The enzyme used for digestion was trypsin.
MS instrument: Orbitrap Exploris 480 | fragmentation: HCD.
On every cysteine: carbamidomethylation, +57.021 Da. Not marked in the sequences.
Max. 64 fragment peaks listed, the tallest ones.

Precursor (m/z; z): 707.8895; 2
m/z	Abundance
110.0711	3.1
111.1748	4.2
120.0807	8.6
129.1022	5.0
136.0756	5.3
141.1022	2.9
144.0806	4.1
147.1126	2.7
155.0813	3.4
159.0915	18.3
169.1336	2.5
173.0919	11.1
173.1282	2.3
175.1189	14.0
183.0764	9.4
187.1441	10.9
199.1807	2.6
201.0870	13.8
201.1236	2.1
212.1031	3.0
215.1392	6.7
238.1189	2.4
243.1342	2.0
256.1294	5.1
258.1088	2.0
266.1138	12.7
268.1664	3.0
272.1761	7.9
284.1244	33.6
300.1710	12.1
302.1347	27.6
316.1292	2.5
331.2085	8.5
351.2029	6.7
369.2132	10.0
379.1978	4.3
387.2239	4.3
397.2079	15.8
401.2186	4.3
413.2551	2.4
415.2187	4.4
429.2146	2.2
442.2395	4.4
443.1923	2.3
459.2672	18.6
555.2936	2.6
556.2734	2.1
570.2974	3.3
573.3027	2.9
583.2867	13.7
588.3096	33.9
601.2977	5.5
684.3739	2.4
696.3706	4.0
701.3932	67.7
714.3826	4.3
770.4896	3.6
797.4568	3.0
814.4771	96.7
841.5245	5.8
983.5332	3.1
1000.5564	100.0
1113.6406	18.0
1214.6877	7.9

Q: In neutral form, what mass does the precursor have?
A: Applying (m/z − 1.00728) × 2 yields 1413.764 Da.

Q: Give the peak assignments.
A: y1 at 175.1189, y3 at 331.2085, y4 at 459.2672, y5 at 588.3096, y6 at 701.3932, y6 2+ at 351.2029, y7 at 814.4771, y8 at 1000.5564, y9 at 1113.6406, y10 at 1214.6877, b2 at 201.0870, b3 at 302.1347, b4 at 415.2187, b5 at 601.2977, b6 at 714.3826, y4-NH3 at 442.2395, y5-H2O at 570.2974, y6-NH3 at 684.3739, y7-NH3 at 797.4568, y8-NH3 at 983.5332, b2-H2O at 183.0764, b3-H2O at 284.1244, b4-H2O at 397.2079, b5-H2O at 583.2867, b6-H2O at 696.3706, a2 at 173.0919, a4 at 387.2239, a5 at 573.3027, internal TL-CO at 187.1441, internal TL at 215.1392, internal IE at 243.1342, internal EQ at 258.1088, internal LW-CO at 272.1761, internal LW at 300.1710, internal TLW at 401.2186, internal LWL at 413.2551, W immonium at 159.0915

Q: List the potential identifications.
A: EATLWLIEQGVR
Posterior probability: 0.99
Alternatives: none

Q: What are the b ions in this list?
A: b2, b3, b4, b5 and b6.